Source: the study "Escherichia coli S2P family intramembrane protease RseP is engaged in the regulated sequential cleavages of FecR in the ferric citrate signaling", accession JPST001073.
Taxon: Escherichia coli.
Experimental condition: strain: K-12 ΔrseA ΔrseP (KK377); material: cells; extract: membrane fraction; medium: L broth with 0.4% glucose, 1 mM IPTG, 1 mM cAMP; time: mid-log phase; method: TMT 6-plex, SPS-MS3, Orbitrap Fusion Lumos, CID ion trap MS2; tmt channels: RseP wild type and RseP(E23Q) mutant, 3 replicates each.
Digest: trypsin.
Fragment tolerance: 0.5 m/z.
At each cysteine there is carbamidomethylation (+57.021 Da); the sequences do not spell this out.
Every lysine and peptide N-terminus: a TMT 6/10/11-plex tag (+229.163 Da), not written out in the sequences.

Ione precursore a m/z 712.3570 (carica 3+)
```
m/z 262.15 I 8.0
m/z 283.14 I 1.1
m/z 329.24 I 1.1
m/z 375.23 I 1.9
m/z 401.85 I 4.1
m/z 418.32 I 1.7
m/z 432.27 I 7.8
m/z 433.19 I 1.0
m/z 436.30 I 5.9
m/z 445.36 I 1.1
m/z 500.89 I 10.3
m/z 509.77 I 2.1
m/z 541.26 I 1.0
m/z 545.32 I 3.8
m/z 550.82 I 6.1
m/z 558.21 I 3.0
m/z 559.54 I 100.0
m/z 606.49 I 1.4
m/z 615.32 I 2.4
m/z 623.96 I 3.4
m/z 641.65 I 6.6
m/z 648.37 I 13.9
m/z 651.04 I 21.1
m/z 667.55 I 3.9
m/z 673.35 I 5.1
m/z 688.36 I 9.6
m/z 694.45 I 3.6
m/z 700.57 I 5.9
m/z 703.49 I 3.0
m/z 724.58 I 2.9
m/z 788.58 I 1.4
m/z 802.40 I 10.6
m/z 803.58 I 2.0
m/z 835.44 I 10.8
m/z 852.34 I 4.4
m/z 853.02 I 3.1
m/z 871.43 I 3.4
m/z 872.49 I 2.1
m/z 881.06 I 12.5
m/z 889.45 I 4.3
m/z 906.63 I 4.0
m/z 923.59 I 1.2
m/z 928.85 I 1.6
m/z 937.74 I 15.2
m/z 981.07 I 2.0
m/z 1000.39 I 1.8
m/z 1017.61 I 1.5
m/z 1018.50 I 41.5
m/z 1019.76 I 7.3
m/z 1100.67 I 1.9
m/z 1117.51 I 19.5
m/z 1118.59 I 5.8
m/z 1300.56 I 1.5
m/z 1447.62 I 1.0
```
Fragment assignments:
m/z 262.15: y2 +SR
m/z 375.23: y3 +I
m/z 432.27: y4 +G
m/z 688.36: y6 +QQ
m/z 835.44: y7 +F
m/z 1117.51: y10 +PNA
m/z 559.54: y10(2+)
m/z 623.96: y11(2+) +E
m/z 667.55: y12(2+) +S
m/z 329.24: b1 +V
m/z 545.32: b3 +SE
m/z 673.35: b4 +Q
m/z 802.40: b5 +E
m/z 889.45: b6 +S
m/z 1018.50: b7 +E
m/z 509.77: b7(2+)
m/z 558.21: b8(2+) +P
m/z 1300.56: b10 +NA
m/z 651.04: b10(2+)
m/z 1447.62: b11 +F
m/z 724.58: b11(2+)
m/z 881.06: b14(2+) +QQG
m/z 937.74: b15(2+) +I
m/z 981.07: b16(2+) +S
m/z 871.43: b6-H2O
m/z 500.89: b7-H2O(2+)
m/z 433.19: y4 iso1
m/z 803.58: b5 iso1
m/z 1118.59: y10 iso1
Ranking:
  VSEQESEPNAFQQGISR, 99%
Modifications: only the fixed ones
Molecular formula: C87[13C]4H144N25[15N]O33
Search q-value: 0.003
Protein match: Magnesium-transporting ATPase, P-type 1 (mgtA, P0ABB9)
Protein's organism: Escherichia coli
Precursor neutral mass: 2134.049 Da